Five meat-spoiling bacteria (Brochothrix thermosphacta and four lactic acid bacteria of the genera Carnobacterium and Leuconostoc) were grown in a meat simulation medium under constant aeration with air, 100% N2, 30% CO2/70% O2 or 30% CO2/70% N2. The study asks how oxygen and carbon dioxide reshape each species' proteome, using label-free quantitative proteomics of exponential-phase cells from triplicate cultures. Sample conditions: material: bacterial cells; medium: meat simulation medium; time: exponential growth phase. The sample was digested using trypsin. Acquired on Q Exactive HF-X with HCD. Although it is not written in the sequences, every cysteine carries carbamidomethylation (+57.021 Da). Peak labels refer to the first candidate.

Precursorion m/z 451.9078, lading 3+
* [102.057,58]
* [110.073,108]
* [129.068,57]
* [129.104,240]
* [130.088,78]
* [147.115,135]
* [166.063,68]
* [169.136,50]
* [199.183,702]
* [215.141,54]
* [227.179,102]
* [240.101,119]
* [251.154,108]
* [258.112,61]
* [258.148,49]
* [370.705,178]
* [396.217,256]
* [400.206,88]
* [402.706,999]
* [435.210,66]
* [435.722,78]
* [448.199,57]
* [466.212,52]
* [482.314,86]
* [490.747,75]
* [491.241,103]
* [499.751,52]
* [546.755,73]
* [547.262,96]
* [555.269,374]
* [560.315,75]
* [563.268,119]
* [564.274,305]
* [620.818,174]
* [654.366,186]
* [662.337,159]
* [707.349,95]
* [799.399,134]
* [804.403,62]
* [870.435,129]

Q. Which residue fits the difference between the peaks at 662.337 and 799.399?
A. The distance between the peaks is 137.062, which fits the residue mass of histidine (H), 137.059.

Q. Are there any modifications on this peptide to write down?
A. Nope.

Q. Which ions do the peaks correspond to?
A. {"a(2)": 199.183, "y(9)-H2O^2+": 555.269, "y(9)^2+": 564.274, "y(1)-H2O": 129.104, "y(10)^2+": 620.818, "y(5)": 662.337, "y(1)": 147.115, "y(6)": 799.399, "y(7)": 870.435, "y(4)": 563.268, "internal-EQ-H2O": 240.101, "imm H": 110.073, "y(8)-NH3^2+": 491.241, "b(2)": 227.179, "y(6)^2+": 400.206, "y(7)^2+": 435.722, "y(1)-NH3": 130.088, "y(3)": 435.210, "internal-EQ": 258.112, "imm E": 102.057, "internal-EQAH": 466.212, "y(8)^2+": 499.751, "y(2)-NH3": 258.148}

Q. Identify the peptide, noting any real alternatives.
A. LIEQAHVQCQK (confident)

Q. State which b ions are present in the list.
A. b2.

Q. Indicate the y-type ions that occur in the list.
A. y1, y3, y4, y5, y6, y7, y8, y9 and y10.

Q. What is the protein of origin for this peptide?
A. ComE operon protein 2 (RAK27_16845, A0AAW9JXF5, Carnobacterium maltaromaticum), residues 128 to 138.

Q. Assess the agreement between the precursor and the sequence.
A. With a calculated m/z of 451.9030, the error comes to +10.7 ppm.